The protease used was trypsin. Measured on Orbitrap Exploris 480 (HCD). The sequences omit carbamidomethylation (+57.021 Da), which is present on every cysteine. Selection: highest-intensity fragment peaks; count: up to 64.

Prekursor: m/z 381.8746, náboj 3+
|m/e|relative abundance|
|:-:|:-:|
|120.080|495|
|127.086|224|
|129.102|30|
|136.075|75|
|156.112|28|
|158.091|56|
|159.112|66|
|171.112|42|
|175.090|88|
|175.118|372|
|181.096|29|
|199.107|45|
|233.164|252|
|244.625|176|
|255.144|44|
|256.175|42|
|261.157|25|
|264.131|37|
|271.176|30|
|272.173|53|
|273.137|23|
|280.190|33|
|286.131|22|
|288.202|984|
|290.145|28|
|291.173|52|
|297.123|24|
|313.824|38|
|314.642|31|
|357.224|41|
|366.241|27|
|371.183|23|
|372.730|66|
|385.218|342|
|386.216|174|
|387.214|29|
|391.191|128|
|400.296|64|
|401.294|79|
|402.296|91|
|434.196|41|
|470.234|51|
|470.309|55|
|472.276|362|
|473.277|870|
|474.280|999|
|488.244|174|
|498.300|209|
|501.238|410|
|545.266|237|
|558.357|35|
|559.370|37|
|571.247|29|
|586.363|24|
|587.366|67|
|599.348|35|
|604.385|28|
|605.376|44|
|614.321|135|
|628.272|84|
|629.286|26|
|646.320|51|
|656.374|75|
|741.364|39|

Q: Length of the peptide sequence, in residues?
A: A total of 10 residues.

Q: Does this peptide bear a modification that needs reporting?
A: No, none to report.

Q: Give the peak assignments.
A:
| m/z | ion |
|---|---|
| 175.118 | y1 |
| 290.145 | y2 |
| 391.191 | y3 |
| 488.244 | y4 |
| 244.625 | y4^2+ |
| 545.266 | y5 |
| 273.137 | y5^2+ |
| 256.175 | b2 |
| 385.218 | b3 |
| 498.300 | b4 |
| 599.348 | b5 |
| 656.374 | b6 |
| 158.091 | y1-NH3 |
| 470.234 | y4-H2O |
| 264.131 | y5-H2O^2+ |
| 629.286 | y6-NH3 |
| 120.080 | b2-NH3^2+ |
| 291.173 | b5-H2O^2+ |
| 357.224 | a3 |
| 470.309 | a4 |

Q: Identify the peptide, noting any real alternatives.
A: {"RVEITGPTDR": "near certain, 99%"}